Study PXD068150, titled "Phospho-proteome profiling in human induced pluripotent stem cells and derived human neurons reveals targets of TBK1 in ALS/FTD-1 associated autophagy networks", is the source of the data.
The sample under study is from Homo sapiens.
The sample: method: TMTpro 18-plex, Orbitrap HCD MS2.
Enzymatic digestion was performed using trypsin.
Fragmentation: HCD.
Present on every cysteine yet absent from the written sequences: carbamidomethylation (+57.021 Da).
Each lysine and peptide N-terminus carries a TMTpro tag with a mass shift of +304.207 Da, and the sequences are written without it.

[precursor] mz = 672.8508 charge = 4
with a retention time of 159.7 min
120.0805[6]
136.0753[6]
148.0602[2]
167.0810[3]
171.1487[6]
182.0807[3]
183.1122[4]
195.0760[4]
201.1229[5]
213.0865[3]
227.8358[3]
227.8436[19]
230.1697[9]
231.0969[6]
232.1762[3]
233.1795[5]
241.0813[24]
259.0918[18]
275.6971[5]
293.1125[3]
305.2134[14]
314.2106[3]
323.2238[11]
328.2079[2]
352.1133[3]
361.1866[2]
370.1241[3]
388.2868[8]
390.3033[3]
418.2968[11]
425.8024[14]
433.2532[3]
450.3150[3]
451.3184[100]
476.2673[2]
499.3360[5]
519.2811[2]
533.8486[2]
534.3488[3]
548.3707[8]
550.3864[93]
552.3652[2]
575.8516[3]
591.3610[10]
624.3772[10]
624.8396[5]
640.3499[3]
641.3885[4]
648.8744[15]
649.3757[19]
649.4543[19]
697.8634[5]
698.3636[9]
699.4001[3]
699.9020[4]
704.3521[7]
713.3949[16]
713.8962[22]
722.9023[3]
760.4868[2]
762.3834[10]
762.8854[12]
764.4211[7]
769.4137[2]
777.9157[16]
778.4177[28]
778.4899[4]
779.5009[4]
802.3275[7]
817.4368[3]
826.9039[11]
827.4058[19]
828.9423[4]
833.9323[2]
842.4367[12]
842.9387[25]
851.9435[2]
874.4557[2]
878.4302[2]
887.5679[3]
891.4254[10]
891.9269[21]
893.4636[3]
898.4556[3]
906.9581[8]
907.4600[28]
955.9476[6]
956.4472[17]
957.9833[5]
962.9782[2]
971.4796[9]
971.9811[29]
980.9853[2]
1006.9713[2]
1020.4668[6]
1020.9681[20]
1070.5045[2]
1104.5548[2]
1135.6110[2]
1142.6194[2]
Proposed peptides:
- LKFS[+79.9663]DDEEEEEVVK, 99%
Modifications: phosphorylation on S4
Molecular formula: C97[13C]21H190N19[15N]6O42P
Explained intensity: 62%
Cleavages seen: 12 of 13
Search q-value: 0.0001
Taxon: Homo sapiens
Neutral mass: 2687.374 Da
Order taken from the database: S4-D5
Peak labels:
120.08: F immonium
231.10: int EE-CO
241.08: int EE-H2O
259.09: int EE
275.70: y2²⁺
305.21: whole tag
390.30: a1
418.30: b1
425.80: b2²⁺
451.32: y1
499.34: b3²⁺
533.85: b4-H3PO4²⁺
550.39: y2
591.36: b5-H3PO4²⁺
640.35: b5²⁺
648.87: b6-H3PO4²⁺
649.38: b6-H3PO4²⁺+i
649.45: y3
697.86: b6²⁺
713.39: b7-H3PO4²⁺
713.90: b7-H3PO4²⁺+i
760.49: y4-H2O
762.38: b7²⁺
762.89: b7²⁺+i
777.92: b8-H3PO4²⁺
778.42: b8-H3PO4²⁺+i
778.49: y4
826.90: b8²⁺
827.41: b8²⁺+i
842.44: b9-H3PO4²⁺
842.94: b9-H3PO4²⁺+i
891.43: b9²⁺
906.96: b10-H3PO4²⁺
955.95: b10²⁺
971.48: b11-H3PO4²⁺
1020.47: b11²⁺